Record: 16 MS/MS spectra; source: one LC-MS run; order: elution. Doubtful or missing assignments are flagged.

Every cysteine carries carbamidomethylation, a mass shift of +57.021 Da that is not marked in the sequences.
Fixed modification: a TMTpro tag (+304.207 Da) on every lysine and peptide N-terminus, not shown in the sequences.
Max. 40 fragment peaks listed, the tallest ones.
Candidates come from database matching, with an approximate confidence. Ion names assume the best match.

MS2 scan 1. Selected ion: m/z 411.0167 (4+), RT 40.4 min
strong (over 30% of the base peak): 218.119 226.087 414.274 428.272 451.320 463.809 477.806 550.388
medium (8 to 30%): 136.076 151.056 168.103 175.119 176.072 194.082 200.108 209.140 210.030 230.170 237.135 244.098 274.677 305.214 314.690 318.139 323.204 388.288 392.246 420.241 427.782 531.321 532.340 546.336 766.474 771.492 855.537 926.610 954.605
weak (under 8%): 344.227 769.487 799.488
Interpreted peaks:
y1 +K: 451.32
y2 +V: 550.39
y3++ +H: 344.23
b1 +S: 392.25
b2++ +R: 274.68
b3++ +P: 323.20
b5 +PL: 855.54
b5++: 428.27
b6 +V: 954.61
b6++: 477.81
b7++ +H: 546.34
y4-NH3: 769.49
b2-NH3: 531.32
b3-NH3++: 314.69
a6: 926.61
cleaved tag: 305.21
Likeliest peptide: SRPPLVHVK (prob. 0.99)

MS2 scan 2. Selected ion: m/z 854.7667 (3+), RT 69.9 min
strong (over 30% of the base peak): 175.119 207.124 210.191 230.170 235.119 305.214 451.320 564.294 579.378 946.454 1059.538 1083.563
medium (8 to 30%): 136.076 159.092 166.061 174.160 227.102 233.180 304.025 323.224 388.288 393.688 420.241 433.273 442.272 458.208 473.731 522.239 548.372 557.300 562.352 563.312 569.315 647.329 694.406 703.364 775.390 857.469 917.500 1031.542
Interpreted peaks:
y1 +K: 451.32
y2 +Q: 579.38
y3 +D: 694.41
y4 +Y: 857.47
y6 +PE: 1083.56
b1 +N(+0.98): 420.24
b3 +GS: 564.29
b5 +PN: 775.39
b8 +GGG: 946.45
b9 +L: 1059.54
b11++ +PH: 647.33
y2-NH3: 562.35
a9: 1031.54
internal PH-CO: 207.12
internal PE: 227.10
internal PH: 235.12
imm(Y): 136.08
imm(W): 159.09
cleaved tag: 305.21
Likeliest peptide: N(+0.98)GSPNGGGLPHWPEYDQK (prob. 0.95)

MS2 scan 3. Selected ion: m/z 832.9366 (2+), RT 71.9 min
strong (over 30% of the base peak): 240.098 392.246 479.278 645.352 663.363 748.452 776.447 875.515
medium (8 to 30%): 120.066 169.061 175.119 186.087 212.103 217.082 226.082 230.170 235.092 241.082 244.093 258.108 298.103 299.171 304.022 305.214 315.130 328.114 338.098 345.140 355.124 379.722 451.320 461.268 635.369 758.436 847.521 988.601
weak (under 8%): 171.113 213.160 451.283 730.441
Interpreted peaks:
y1 +T: 120.07
y2 +D: 235.09
b1 +S: 392.25
b2 +S: 479.28
b4 +PS: 663.36
b5 +I: 776.45
b6 +V: 875.52
b7 +L: 988.60
y2-H2O: 217.08
y3-H2O: 345.14
b2-H2O: 461.27
b4-H2O: 645.35
b5-H2O: 758.44
a2: 451.28
a4: 635.37
a5: 748.45
a6: 847.52
internal LG: 171.11
internal GQ: 186.09
internal IV: 213.16
internal QE-H2O: 240.10
internal QD: 244.09
internal QE: 258.11
internal LGQ: 299.17
internal GQE: 315.13
cleaved tag: 305.21
Likeliest peptide: SSPSIVLGQEQDT (prob. 0.99)

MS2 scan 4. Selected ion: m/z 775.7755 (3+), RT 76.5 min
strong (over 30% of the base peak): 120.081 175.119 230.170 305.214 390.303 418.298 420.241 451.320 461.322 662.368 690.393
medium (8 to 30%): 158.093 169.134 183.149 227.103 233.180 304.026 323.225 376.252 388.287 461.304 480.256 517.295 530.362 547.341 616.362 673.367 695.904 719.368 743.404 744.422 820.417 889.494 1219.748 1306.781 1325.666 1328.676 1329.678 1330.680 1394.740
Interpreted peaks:
y1 +R: 175.12
y4 +GFT: 480.26
y6 +PL: 690.39
y8 +PK: 1219.75
y9 +S: 1306.78
b1 +L: 418.30
b2 +E: 547.34
b3 +D: 662.37
b5 +IN: 889.49
y1-NH3: 158.09
y6-NH3: 673.37
a1: 390.30
internal PK: 530.36
imm(F): 120.08
cleaved tag: 305.21
Likeliest peptide: LEDINESPKPLGFTR selected as M+1 (prob. 0.99)

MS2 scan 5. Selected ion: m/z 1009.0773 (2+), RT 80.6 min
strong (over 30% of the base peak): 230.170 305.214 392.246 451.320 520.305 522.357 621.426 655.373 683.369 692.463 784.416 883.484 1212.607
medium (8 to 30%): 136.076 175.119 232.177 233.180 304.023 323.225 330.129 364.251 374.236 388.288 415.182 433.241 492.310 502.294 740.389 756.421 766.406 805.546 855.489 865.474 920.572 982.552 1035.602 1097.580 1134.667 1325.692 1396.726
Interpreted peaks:
y1 +K: 451.32
y2 +A: 522.36
y3 +V: 621.43
y4 +A: 692.46
y5 +I: 805.55
y6 +D: 920.57
y7 +D: 1035.60
y8 +V: 1134.67
b1 +S: 392.25
b2 +Q: 520.31
b3 +Y: 683.37
b4 +T: 784.42
b5 +V: 883.48
b6 +V: 982.55
b7 +D: 1097.58
b8 +D: 1212.61
b9 +I: 1325.69
b10 +A: 1396.73
b2-H2O: 502.29
b4-H2O: 766.41
b5-H2O: 865.47
a1: 364.25
a2: 492.31
a3: 655.37
a4: 756.42
a5: 855.49
internal VDD: 330.13
internal DDIA: 415.18
imm(Y): 136.08
cleaved tag: 305.21
Likeliest peptide: SQYTVVDDIAVAK (prob. 0.99)

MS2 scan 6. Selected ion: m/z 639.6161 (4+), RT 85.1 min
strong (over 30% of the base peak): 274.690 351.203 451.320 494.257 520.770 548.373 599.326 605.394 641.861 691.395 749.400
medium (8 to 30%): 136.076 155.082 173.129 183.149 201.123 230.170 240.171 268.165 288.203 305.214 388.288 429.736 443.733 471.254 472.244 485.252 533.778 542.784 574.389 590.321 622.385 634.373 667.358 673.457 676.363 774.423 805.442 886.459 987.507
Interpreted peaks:
y1 +K: 451.32
y2 +P: 548.37
y2++: 274.69
y3 +G: 605.39
b3 +SLE: 634.37
b4 +D: 749.40
b5 +H: 886.46
b5++: 443.73
b6 +T: 987.51
b6++: 494.26
b7++ +P: 542.78
b8++ +L: 599.33
b10++ +PG: 676.36
b6-H2O++: 485.25
b7-H2O++: 533.78
b8-H2O++: 590.32
b10-H2O++: 667.36
b12-H2O++: 774.42
internal PG: 155.08
internal TV-CO: 173.13
internal TV: 201.12
internal LPG: 268.17
cleaved tag: 305.21
Likeliest peptide: SLEDHTPLPGITVGDIGPK selected as M+1 (prob. 0.99)

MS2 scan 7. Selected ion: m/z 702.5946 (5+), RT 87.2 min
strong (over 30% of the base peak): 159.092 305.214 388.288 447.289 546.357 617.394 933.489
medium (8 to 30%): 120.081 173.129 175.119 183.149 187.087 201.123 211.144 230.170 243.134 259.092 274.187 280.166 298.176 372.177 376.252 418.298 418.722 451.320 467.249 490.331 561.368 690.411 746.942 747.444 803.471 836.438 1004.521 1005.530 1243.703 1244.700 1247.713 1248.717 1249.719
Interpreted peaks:
y1 +R: 175.12
y2 +V: 274.19
y7: 836.44
y7++: 418.72
y8 +P: 933.49
y8++: 467.25
y9 +A: 1004.52
b1 +A: 376.25
b2 +A: 447.29
b3 +V: 546.36
b4 +A: 617.39
b5 +W: 803.47
b9++: 746.94
internal LS-CO: 173.13
internal PL-CO: 183.15
internal LS: 201.12
internal PL: 211.14
internal IE: 243.13
internal EE: 259.09
internal PLS-H2O: 280.17
internal PLS: 298.18
internal IEE: 372.18
internal GK: 490.33
internal AGK: 561.37
internal EAGK: 690.41
imm(W): 159.09
cleaved tag: 305.21
b9++ isotope: 747.44
y9 isotope: 1005.53
Likeliest peptide: AAVAWEAGKPLSIEEIEVAPPQAHEVR selected as M+3 (prob. 0.90)

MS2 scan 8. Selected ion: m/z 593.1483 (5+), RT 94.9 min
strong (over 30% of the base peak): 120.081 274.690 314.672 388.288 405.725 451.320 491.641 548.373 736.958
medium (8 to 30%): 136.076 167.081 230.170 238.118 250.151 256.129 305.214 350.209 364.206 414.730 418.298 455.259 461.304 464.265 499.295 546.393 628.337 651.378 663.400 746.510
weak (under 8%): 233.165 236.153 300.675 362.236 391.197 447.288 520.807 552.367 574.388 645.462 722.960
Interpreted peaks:
y1 +K: 451.32
y2 +P: 548.37
y2++: 274.69
y3 +D: 663.40
b1 +G: 362.24
b2 +H: 499.30
b2++: 250.15
b3 +E: 628.34
b3++: 314.67
b4++ +V: 364.21
b5++ +T: 414.73
b6++ +V: 464.27
b7++ +L: 520.81
b8++ +K: 736.96
b8+++: 491.64
b5-H2O++: 405.73
b6-H2O++: 455.26
internal PSA-H2O: 238.12
internal PSA: 256.13
internal LK: 546.39
internal VLK: 645.46
internal TVLK: 746.51
imm(F): 120.08
imm(Y): 136.08
cleaved tag: 305.21
Likeliest peptide: GHEVTVLKPSAYFFLDPK selected as M+1 (prob. 0.99)

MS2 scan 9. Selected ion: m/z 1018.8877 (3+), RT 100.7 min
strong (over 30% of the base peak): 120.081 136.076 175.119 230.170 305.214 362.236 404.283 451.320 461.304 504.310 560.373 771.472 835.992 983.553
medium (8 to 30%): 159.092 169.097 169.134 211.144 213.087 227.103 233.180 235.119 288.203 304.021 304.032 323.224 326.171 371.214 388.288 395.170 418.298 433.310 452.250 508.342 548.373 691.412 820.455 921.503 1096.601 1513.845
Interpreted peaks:
y1 +R: 175.12
y2 +L: 288.20
y6: 771.47
y8 +PD: 983.55
y12++: 835.99
b1 +G: 362.24
b2 +V: 461.30
b3 +V: 560.37
b4 +M: 691.41
b5 +E: 820.46
b6 +T: 921.50
a2: 433.31
internal PD: 213.09
internal PDL: 326.17
imm(F): 120.08
cleaved tag: 305.21
Likeliest peptide: GVVMETFGSGN(+0.98)GPTKPDLIQELR (prob. 0.90)

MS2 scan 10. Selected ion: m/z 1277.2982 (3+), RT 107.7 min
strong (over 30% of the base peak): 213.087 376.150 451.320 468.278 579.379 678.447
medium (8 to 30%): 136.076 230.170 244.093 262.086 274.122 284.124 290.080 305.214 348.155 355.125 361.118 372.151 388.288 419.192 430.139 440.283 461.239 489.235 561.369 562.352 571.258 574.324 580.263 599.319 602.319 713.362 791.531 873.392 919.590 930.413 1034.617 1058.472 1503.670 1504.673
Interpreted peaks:
y1 +K: 451.32
y2 +Q: 579.38
y3 +V: 678.45
y4 +I: 791.53
y5 +Q: 919.59
y6 +D: 1034.62
b1 +Y: 468.28
b2 +M: 599.32
b3 +N: 713.36
b4 +C: 873.39
b5 +G: 930.41
b6 +Q: 1058.47
b10: 1503.67
y2-H2O: 561.37
y2-NH3: 562.35
a1: 440.28
internal PD: 213.09
internal QD: 244.09
internal TC: 262.09
internal CI: 274.12
internal APD: 284.12
internal CE: 290.08
internal CEA: 361.12
internal QDQ: 372.15
internal PDY: 376.15
internal PDYI: 489.24
internal PDYIL: 602.32
imm(Y): 136.08
cleaved tag: 305.21
b10 isotope: 1504.67
Likeliest peptide: YMNCGQTCIAPDYILCEASLQDQIVQK selected as M+3 (prob. 0.95)

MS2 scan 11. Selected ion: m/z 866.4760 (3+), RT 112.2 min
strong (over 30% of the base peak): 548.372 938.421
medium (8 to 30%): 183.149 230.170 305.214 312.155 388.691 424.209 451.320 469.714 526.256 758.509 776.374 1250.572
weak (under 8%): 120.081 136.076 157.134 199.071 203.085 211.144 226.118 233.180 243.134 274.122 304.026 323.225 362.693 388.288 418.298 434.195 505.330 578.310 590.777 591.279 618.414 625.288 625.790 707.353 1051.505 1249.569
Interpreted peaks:
y1 +K: 451.32
y2 +P: 548.37
y4 +PI: 758.51
b3 +GTD: 578.31
b4 +E: 707.35
b6 +CA: 938.42
b7 +I: 1051.51
b9-H2O: 1249.57
internal IP-CO: 183.15
internal AM: 203.09
internal IP: 211.14
internal IE: 243.13
internal AMA: 274.12
cleaved tag: 305.21
b9-H2O isotope: 1250.57
Likeliest peptide: GTDECAIESIAMAAIPIPK selected as M+2 (prob. 0.90)

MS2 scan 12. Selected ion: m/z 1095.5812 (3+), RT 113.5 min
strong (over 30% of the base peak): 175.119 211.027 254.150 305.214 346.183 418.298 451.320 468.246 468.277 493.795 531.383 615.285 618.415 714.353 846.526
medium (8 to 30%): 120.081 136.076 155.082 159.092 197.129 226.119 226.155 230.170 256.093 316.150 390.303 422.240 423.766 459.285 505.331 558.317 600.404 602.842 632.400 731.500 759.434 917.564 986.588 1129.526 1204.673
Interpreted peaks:
y1 +R: 175.12
y3 +NG: 346.18
y6 +PGD: 615.29
y7 +V: 714.35
y11: 1129.53
b1 +I: 418.30
b2 +I: 531.38
b3 +S: 618.42
b4 +L: 731.50
b5 +D: 846.53
b6 +A: 917.56
b9 +SEA: 1204.67
b3-H2O: 600.40
b7-H2O: 986.59
a1: 390.30
internal PG: 155.08
internal VP: 197.13
internal PGV: 254.15
internal SLD: 316.15
internal PGVVD: 468.25
cleaved tag: 305.21
Likeliest peptide: IISLDASEALASPGVVDVITAQDVPGDNGR selected as M+1 (prob. 0.90)

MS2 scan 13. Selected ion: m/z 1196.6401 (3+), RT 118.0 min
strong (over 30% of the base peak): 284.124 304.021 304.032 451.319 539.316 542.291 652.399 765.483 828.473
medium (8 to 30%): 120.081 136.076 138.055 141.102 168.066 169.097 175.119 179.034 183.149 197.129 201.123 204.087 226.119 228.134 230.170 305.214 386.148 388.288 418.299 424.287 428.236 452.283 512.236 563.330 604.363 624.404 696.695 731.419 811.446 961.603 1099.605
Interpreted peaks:
y1 +R: 175.12
y4 +FQL: 563.33
y6 +PA: 731.42
y7 +P: 828.47
b1 +F: 452.28
b2 +S: 539.32
b3 +L: 652.40
b4 +L: 765.48
b6 +PV: 961.60
y7-NH3: 811.45
a1: 424.29
a3: 624.40
internal PA-CO: 141.10
internal PA: 169.10
internal PV: 197.13
internal SL: 201.12
internal PQ: 226.12
internal GLG: 228.13
internal PAD: 284.12
internal PQC: 386.15
internal PADID: 512.24
imm(F): 120.08
cleaved tag: 305.21
Likeliest peptide: FSLLPVGSPADIDLTPQCTGLGN(+0.98)VPPAFQLR selected as M+2 (prob. 0.80); else FSLLPVGSPADIDLTPQ(+0.98)CTGLGNVPPAFQLR selected as M+2 (prob. 0.05)

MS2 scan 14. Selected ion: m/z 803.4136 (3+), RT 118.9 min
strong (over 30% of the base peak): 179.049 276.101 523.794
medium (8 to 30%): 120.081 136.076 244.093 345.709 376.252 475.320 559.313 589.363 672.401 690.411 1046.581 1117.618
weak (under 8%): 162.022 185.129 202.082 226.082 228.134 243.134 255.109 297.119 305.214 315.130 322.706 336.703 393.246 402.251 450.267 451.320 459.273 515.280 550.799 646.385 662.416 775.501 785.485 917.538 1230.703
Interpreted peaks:
b5: 917.54
b6 +E: 1046.58
b7 +A: 1117.62
cleaved tag: 305.21
Likeliest peptide: ILEAWEANDNTQAAGGMRR selected as M+1 (prob. 0.60); else GNLTLEGVHRSQSGIYGCR (prob. 0.15)

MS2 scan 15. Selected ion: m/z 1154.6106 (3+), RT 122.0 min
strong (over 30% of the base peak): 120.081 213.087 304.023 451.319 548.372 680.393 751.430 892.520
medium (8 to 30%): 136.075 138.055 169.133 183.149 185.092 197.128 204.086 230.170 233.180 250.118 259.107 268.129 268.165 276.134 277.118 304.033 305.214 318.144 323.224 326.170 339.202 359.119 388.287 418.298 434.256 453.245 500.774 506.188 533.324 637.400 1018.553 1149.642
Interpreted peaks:
y1 +K: 451.32
y2 +W: 637.40
y5 +PGT: 892.52
b1 +E: 434.26
b2 +V: 533.32
b3 +F: 680.39
b4 +A: 751.43
b8: 1149.64
b7-H2O: 1018.55
internal PD-CO: 185.09
internal PD: 213.09
internal FQ: 276.13
internal IPD: 326.17
internal QDD: 359.12
internal FQDD: 506.19
imm(F): 120.08
cleaved tag: 305.21
Likeliest peptide: EVFAPTSIFQDDFIIPDISEPGTWK selected as M+1 (prob. 0.90)

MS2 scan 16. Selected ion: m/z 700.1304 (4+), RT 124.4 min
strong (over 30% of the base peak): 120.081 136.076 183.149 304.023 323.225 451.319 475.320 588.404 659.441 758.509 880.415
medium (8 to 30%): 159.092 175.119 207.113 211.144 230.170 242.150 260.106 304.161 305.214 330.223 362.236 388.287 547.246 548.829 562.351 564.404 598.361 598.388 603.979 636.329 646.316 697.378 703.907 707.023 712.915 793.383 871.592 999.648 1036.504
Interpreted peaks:
y1 +R: 175.12
y2 +E: 304.16
y4 +NE: 547.25
y5 +V: 646.32
y6 +F: 793.38
y7 +S: 880.42
y9 +GV: 1036.50
b1 +G: 362.24
b2 +I: 475.32
b3 +I: 588.40
b4 +A: 659.44
b5 +V: 758.51
b6 +L: 871.59
b7 +Q: 999.65
internal PI-CO: 183.15
internal PI: 211.14
internal LQ: 242.15
internal MQ: 260.11
imm(F): 120.08
imm(Y): 136.08
cleaved tag: 305.21
Likeliest peptide: GIIAVLQPIMQEYGVSFVNEER selected as M+1 (prob. 0.99)

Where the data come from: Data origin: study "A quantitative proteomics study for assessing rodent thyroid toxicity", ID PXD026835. Sample source (organism): Rattus norvegicus. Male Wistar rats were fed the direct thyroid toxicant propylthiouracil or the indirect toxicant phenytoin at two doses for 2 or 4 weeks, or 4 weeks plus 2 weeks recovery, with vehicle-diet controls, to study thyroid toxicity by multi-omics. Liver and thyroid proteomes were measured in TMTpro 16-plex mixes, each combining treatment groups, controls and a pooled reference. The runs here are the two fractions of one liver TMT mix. Conditions of this sample: strain: Wistar (RjHan:WI), male; material: liver; fraction: 2. The enzyme used for digestion was trypsin. Fragmentation was carried out by HCD, with Q Exactive HF as the instrument.